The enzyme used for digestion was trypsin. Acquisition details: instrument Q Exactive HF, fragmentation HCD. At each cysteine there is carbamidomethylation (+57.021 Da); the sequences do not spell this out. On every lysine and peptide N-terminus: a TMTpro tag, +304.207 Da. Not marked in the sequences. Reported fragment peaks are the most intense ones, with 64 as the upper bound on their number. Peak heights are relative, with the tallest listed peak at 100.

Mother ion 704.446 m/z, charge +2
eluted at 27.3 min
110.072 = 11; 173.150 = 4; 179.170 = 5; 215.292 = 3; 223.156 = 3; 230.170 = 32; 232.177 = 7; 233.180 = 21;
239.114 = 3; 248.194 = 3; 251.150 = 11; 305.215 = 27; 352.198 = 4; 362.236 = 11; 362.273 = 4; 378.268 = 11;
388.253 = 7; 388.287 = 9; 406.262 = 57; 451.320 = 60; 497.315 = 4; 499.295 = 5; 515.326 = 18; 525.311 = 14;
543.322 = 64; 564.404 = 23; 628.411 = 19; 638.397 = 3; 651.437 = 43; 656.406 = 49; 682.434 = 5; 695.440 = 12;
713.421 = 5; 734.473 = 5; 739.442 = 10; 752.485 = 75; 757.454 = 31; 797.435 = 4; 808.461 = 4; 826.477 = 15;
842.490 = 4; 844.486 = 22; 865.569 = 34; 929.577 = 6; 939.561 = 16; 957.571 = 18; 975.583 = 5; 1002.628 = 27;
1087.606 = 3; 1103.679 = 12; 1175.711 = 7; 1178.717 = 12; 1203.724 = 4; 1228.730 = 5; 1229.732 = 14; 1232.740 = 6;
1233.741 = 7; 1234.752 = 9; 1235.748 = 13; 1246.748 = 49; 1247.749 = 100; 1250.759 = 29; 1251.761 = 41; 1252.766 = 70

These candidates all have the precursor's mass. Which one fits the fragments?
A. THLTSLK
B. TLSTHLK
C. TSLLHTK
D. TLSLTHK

A (THLTSLK). Matched fragment ions of the b and y series: 12 for A, 6 for B, 4 for C and 4 for D.

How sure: 99%
Fragment assignments: imm. H = 110.072, internal-HL-28 = 223.156, internal-HL = 251.150, whole tag = 305.215, internal-HLT = 352.198, a1 = 378.268, b1 = 406.262, y1 = 451.320, a2 = 515.326, b2-18 = 525.311, b2 = 543.322, y2 = 564.404, a3 = 628.411, b3-18 = 638.397, y3 = 651.437, b3 = 656.406, precursor-18(2+) = 695.440, y4-18 = 734.473, b4-18 = 739.442, y4 = 752.485, b4 = 757.454, b5-18 = 826.477, b5 = 844.486, y5 = 865.569, a6 = 929.577, b6-18 = 939.561, b6 = 957.571, y6 = 1002.628